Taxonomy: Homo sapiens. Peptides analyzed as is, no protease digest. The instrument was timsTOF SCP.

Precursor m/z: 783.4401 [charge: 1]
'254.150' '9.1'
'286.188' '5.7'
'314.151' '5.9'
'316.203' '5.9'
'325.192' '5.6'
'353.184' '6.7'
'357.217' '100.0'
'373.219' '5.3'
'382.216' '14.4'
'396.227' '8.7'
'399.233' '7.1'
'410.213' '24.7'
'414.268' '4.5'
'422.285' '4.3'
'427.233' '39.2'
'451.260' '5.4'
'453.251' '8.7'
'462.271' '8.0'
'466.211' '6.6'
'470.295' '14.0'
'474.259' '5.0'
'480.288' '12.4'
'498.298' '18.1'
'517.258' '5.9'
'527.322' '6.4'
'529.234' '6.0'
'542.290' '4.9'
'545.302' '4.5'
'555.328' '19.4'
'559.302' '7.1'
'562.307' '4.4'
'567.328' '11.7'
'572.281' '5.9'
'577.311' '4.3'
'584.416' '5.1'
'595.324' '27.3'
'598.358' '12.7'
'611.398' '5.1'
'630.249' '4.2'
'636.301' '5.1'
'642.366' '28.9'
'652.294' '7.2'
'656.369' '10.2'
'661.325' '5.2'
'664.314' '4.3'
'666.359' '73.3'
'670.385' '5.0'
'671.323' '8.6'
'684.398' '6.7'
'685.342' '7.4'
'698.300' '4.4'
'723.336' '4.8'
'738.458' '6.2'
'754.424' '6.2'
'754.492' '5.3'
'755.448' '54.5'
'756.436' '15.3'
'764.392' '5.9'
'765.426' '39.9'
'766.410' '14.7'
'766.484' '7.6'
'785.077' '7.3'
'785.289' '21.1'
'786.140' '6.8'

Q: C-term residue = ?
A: Valine, i.e. V.

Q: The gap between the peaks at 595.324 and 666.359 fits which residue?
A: It works out to 71.035, which fits alanine (A) (residue mass 71.037).

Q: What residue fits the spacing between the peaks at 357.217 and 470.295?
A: Spacing 113.078 -> leucine or isoleucine (L/I), residue mass 113.084.

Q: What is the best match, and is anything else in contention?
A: GQAGLPAAV (99%)

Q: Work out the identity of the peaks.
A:
314.151  b4
357.217  y4
399.233  a5
410.213  b5-NH3
427.233  b5
470.295  y5
527.322  y6
567.328  a7
577.311  b7-H2O
595.324  b7
598.358  y7
666.359  b8
765.426  precursor-H2O
766.410  precursor-NH3

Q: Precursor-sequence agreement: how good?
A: The theoretical value, m/z 783.4359, yields a relative error of +5.3 ppm.

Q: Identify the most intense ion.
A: m/z 357.217 is assigned as y4, that is, the last 4 residues (PAAV), charge 1+.

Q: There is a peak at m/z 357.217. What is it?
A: The ion at m/z 357.217 is y4, corresponding to the last 4 residues (PAAV), charge 1+.